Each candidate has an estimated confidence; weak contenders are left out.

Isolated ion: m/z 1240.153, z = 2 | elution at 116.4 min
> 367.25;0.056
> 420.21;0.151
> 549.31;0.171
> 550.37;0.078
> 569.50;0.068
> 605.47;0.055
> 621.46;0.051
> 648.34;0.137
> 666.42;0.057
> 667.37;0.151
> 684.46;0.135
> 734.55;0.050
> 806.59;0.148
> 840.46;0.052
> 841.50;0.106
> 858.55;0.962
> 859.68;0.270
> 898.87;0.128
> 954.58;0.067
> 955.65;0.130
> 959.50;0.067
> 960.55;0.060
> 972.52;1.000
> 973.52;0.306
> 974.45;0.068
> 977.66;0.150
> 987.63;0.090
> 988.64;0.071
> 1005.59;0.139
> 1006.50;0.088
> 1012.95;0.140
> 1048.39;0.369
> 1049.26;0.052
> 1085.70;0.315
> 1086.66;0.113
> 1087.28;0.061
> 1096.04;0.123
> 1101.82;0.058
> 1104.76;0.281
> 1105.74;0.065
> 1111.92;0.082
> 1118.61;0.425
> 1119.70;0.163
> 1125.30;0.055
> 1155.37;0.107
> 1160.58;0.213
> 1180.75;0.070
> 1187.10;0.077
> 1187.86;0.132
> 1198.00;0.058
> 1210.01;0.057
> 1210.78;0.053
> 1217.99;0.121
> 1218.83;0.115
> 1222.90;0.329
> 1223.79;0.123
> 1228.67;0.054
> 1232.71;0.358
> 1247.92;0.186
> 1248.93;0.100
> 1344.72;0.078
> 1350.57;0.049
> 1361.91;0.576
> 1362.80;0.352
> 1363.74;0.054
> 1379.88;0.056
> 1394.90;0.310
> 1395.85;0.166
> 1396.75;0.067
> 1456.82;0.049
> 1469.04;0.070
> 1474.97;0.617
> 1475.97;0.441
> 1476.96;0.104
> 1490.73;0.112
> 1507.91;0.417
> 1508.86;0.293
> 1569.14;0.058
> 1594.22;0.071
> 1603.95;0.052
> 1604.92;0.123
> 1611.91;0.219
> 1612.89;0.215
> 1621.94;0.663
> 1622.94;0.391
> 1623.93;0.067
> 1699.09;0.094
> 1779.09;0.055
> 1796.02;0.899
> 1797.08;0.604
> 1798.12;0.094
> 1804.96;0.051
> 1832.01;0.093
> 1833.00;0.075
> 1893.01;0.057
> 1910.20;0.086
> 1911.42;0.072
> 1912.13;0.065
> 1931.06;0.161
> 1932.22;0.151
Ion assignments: 420.21 y4 | 549.31 y5 +E | 648.34 y6 +V | 858.55 y8 +PI | 972.52 y9 +N | 1085.70 y10 +I | 1232.71 y11 +F | 1361.91 y12 +E | 1474.97 y13 +L | 1611.91 y14 +H | 806.59 y14 2+ | 1699.09 y15 +S | 1796.02 y16 +P | 898.87 y16 2+ | 1910.20 y17 +N | 1012.95 y18 2+ +N | 1048.39 y19 2+ +A | 1104.76 y20 2+ +L | 1155.37 y21 2+ +T | 684.46 b6 | 1005.59 b9 +PSH | 1118.61 b10 +L | 1394.90 b12 +EF | 1507.91 b13 +I | 1621.94 b14 +N | 1832.01 b16 +PI | 1931.06 b17 +V | 841.50 y8-NH3 | 954.58 y9-H2O | 1344.72 y12-NH3 | 1456.82 y13-H2O | 1779.09 y16-NH3 | 1893.01 y17-NH3 | 367.25 b3-H2O | 666.42 b6-H2O | 667.37 b6-NH3 | 987.63 b9-H2O | 1603.95 b14-H2O | 1604.92 b14-NH3 | 977.66 a9 | 955.65 y17 2+ or y9-NH3 | 550.37 y5 13C | 859.68 y8 13C | 973.52 y9 13C | 1006.50 b9 13C | 1086.66 y10 13C | 1119.70 b10 13C | 1362.80 y12 13C | 1395.85 b12 13C | 1475.97 y13 13C | 1508.86 b13 13C | 1612.89 y14 13C | 1622.94 b14 13C | 1797.08 y16 13C | 1833.00 b16 13C | 1932.22 b17 13C
Top candidate: [Carbamidomethyl]-ITLANNPSHLEFINPIVEGSTR
Confidence: 60%
Next best: something else 40%

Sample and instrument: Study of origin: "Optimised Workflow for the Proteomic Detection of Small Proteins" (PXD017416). Organism: Bacillus subtilis subsp. subtilis str. 168. Conditions of this sample: strain: 168 trp+; material: cells; extract: trypsin digest; method: LTQ Orbitrap Elite, CID. Digestion protease: trypsin. Fragmentation used: CID. The fragment scans are low resolution (about ±0.5 m/z).